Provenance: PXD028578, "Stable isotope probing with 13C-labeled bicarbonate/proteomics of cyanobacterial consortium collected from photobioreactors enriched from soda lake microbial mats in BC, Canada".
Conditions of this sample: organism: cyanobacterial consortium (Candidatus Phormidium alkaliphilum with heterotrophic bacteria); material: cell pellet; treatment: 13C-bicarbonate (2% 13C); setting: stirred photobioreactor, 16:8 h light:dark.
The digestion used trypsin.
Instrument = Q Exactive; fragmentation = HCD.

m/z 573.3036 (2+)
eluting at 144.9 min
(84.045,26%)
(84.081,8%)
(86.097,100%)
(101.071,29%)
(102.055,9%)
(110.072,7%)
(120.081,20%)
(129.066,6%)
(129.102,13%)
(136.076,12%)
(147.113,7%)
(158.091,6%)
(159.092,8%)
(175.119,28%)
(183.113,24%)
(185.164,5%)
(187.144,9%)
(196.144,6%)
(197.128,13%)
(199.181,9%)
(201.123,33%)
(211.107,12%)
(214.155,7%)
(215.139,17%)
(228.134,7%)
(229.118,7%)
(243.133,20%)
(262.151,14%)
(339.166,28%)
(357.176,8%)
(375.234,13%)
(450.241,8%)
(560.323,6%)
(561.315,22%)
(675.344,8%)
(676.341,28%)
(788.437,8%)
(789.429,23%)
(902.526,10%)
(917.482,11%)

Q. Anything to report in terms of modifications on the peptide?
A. Nope.

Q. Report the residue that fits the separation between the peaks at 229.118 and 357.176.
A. A residue mass of 128.059, that of glutamine (Q), matches the observed gap of 128.058.

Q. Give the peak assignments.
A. 175.119 = y1 +R | 262.151 = y2 +S | 375.234 = y3 +L | 561.315 = y4 +W | 676.341 = y5 +D | 789.429 = y6 +L | 917.482 = y7 +Q | 229.118 = b2 +EV | 357.176 = b3 +Q | 158.091 = y1-NH3 | 450.241 = y7-H2O^2 | 211.107 = b2-H2O | 339.166 = b3-H2O | 102.055 = a1 | 201.123 = a2 | 228.134 = internal VQ | 84.045 = Imm-E-H2O | 86.097 = Imm-L/I | 101.071 = Imm-Q | 159.092 = Imm-W

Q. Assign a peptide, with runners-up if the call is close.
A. EVQLDWLSR
Estimated confidence: secure, 99%

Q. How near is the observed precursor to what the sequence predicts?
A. The error is +4.3 ppm, given a calculated m/z of 573.3011.